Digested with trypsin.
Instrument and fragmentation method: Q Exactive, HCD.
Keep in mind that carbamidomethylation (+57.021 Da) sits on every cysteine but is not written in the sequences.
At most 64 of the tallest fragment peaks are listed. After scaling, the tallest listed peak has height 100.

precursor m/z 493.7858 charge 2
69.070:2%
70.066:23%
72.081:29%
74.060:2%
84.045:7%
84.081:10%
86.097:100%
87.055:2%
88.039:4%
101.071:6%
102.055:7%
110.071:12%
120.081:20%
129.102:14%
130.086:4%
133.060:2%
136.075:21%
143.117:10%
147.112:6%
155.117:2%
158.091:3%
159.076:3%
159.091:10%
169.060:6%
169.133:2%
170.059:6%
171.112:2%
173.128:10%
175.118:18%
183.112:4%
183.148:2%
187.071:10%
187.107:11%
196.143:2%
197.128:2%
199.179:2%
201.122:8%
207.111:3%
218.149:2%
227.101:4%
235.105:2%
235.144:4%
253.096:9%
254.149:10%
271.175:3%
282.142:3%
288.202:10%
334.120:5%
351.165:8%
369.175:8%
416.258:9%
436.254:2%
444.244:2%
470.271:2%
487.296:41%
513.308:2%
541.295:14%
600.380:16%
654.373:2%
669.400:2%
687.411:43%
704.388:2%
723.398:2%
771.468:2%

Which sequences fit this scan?
EGISIAQIR - almost certain

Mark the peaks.
imm(E-H2O) 84.045, imm(L/I) 86.097, imm(Q) 101.071, a1 102.055, int GI-CO 143.117, y1-NH3 158.091, a2 159.076, b2-H2O 169.060, int GI 171.112, int IS-CO 173.128, y1 175.118, int IS-H2O 183.112, b2 187.071, int IS 201.122, y2-NH3 271.175, b3-H2O 282.142, y2 288.202, b4-H2O 369.175, y3 416.258, y4-NH3 470.271, y4 487.296, y5 600.380, y6-H2O 669.400, y6 687.411

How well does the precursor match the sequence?
A theoretical m/z of 493.7851 puts the error at +1.4 ppm.